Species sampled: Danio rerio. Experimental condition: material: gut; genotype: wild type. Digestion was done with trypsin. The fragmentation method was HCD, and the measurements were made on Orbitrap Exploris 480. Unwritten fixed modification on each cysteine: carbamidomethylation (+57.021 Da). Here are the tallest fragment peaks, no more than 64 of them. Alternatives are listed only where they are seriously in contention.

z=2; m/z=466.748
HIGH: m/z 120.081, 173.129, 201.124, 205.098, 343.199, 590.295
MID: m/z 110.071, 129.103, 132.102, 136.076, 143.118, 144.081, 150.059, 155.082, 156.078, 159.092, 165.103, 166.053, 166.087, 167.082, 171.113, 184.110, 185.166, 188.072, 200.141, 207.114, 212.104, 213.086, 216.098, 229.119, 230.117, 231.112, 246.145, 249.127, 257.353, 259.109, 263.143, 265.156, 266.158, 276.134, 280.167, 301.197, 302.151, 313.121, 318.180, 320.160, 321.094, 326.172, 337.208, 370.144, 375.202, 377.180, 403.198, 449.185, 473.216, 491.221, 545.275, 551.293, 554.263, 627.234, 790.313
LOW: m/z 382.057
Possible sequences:
1. FQTNVPNI (0.99)
Mods: none
Chemical formula: C42H65N11O13
Theoretical neutral mass: 931.4763 Da
Backbone bonds with an ion: 6 of 7
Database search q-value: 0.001
Organism: Danio rerio
Measured neutral mass: 931.481 Da
Peptide ends: one end was not made by the enzyme
Order taken from the database: F1-Q2
Fragment annotation:
132.102: y1
246.145: y2
343.199: y3
276.134: b2
377.180: b3
491.221: b4
590.295: b5
229.119: y2-NH3
326.172: y3-NH3
259.109: b2-NH3
473.216: b4-H2O
120.081: imm(F)